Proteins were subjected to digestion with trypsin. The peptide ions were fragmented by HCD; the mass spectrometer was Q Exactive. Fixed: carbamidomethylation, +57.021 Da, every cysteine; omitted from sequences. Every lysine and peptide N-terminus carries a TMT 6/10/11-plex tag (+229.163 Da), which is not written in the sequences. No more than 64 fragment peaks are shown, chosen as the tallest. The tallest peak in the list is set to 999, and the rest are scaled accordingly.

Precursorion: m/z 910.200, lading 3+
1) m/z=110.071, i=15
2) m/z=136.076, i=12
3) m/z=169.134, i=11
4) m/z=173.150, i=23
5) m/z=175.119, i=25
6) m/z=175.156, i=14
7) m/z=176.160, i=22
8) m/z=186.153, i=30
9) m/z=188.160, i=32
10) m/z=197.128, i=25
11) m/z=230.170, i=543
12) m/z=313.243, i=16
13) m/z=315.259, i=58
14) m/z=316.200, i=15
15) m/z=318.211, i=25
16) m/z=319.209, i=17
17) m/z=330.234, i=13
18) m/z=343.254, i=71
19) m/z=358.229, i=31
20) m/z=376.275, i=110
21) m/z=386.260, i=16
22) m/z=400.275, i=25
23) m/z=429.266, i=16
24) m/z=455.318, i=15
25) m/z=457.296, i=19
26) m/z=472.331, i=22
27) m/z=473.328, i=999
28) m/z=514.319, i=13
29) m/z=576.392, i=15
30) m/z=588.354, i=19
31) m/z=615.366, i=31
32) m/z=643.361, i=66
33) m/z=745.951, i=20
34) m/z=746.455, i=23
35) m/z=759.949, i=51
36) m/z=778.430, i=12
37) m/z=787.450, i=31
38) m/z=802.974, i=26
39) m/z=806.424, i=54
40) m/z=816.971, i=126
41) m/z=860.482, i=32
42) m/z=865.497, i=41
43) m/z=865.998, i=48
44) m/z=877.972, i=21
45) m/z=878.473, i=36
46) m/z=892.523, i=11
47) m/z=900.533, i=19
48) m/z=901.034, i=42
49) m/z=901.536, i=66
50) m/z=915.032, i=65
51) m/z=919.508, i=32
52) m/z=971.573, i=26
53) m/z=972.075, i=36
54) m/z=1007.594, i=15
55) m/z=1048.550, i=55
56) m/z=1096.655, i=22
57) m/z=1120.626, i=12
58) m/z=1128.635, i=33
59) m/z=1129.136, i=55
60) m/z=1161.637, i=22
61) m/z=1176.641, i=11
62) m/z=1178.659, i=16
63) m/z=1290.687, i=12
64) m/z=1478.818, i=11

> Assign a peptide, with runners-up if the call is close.
IGGGEYIELKNPVIAQDPK, almost certain

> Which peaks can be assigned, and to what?
y1	376.28
y2	473.33
y3	588.35
y5	787.45
y6	900.53
y8	1096.66
b1	343.25
b2	400.28
b3	457.30
b4	514.32
b5	643.36
b6	806.42
b7	919.51
b8	1048.55
b9	1161.64
b10²⁺	759.95
b11²⁺	816.97
b12²⁺	865.50
b13²⁺	915.03
b14²⁺	971.57
b17²⁺	1128.64
y2-H2O	455.32
a1	315.26
a5	615.37
a6	778.43
internal PV-CO	169.13
internal PV	197.13
imm Y	136.08
intact tag	230.17
b12²⁺ isotope	866.00
b14²⁺ isotope	972.08
b17²⁺ isotope	1129.14

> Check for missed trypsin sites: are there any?
1, C-terminal to K10.